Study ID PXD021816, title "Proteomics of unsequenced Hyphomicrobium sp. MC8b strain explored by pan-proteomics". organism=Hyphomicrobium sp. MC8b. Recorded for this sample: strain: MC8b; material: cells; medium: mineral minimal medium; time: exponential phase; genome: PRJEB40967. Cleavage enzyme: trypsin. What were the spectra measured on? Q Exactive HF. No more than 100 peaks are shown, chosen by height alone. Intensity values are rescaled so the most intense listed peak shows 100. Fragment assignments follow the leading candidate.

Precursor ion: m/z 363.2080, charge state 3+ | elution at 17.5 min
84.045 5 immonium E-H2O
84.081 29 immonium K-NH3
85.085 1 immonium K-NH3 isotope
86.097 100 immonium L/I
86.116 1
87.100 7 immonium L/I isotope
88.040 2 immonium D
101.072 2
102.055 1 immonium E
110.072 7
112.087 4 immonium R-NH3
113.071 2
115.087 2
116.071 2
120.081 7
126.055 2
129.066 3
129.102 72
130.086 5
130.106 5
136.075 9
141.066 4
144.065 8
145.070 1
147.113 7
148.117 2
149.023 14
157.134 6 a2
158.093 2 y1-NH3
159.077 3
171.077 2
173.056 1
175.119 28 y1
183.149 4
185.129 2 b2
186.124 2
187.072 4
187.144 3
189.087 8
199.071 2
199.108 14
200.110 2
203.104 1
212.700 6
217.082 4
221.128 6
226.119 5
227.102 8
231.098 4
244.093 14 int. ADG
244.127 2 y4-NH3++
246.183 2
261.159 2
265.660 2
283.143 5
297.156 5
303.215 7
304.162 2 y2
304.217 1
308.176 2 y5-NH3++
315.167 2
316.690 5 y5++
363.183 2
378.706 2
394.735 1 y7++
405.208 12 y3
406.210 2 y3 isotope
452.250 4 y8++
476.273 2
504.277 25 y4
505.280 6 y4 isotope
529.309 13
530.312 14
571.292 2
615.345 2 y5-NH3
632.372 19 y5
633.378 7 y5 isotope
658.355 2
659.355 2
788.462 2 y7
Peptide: IADGVKVTER, probability 99%
PTMs: none
Backbone bonds with an ion: 7 of 9
Protein match: Elongation factor P (efp, N0BCX2)
Location: 46-55